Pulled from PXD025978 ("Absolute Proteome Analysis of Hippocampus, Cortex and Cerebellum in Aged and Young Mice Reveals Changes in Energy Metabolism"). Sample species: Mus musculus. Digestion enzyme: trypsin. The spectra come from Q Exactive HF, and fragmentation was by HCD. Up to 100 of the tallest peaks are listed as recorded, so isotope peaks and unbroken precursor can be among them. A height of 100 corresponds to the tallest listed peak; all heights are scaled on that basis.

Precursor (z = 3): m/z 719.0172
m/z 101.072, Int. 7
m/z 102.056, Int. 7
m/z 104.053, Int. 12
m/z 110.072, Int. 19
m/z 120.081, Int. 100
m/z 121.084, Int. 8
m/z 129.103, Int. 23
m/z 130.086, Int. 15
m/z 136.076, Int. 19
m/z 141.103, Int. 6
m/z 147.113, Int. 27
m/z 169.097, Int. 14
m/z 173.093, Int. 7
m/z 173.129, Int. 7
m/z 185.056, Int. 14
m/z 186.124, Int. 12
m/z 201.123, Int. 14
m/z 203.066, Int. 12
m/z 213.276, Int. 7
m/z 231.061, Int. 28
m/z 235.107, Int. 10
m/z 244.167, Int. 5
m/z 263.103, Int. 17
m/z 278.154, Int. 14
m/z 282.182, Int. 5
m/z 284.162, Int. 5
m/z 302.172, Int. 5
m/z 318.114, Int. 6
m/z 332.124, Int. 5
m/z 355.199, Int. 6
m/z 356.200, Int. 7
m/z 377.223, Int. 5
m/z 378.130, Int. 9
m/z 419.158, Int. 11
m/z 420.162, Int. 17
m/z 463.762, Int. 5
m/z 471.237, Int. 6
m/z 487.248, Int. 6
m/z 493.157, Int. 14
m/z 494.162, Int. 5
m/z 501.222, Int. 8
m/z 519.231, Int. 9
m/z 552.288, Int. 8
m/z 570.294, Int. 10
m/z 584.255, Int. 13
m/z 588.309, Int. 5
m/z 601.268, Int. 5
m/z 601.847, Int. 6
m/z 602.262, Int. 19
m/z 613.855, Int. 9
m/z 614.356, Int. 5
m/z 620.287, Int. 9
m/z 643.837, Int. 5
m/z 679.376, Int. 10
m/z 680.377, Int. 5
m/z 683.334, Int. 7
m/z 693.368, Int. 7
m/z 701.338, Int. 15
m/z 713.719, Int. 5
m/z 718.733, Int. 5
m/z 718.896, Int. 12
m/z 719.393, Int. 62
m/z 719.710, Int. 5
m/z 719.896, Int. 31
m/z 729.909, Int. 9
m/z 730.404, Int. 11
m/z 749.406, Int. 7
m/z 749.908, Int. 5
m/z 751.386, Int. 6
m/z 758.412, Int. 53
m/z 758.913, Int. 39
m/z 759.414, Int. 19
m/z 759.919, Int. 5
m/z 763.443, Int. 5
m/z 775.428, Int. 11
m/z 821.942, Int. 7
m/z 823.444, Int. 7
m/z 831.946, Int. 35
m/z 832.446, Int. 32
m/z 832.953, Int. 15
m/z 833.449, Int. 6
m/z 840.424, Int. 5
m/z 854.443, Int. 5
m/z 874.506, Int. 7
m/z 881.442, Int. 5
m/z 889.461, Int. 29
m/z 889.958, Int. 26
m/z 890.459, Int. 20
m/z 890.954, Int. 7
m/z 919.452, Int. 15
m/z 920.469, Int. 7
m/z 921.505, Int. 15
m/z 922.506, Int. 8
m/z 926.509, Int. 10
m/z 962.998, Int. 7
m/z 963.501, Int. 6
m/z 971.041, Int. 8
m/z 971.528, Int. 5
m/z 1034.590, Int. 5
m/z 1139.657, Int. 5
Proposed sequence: DDFDFGTMSHVIRGTVVMK
Match confidence: high
Theoretical neutral mass: 2154.0238 Da; Precursor mass error: +2.8 ppm; Bonds covered: 9 of 18; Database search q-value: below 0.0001; Measured neutral mass: 2154.030 Da
Peak annotations:
120.081: imm F
758.412: y14^2
758.913: y14^2 isotope
831.946: y15^2
832.446: y15^2 isotope
889.461: y16^2
231.061: b2
147.113: y1
889.958: y16^2 isotope
129.103: y1-18
890.459: y16^2 2nd isotope
759.414: y14^2 2nd isotope
110.072: imm H
263.103: internal-DF
832.953: y15^2 2nd isotope
130.086: y1-17
278.154: y2
201.123: internal-TV
493.157: b4
203.066: a2
104.053: imm M
235.107: internal-DF-28
679.376: y12^2
613.855: y11^2
378.130: b3
121.084: imm F isotope
890.954: y16^2 3rd isotope
173.129: internal-TV-28
962.998: y17^2
749.406: y14-18^2
963.501: y17^2 isotope
833.449: y15^2 3rd isotope
759.919: y14^2 3rd isotope
377.223: y3
494.162: b4 isotope
749.908: y14-18^2 isotope
614.356: y11^2 isotope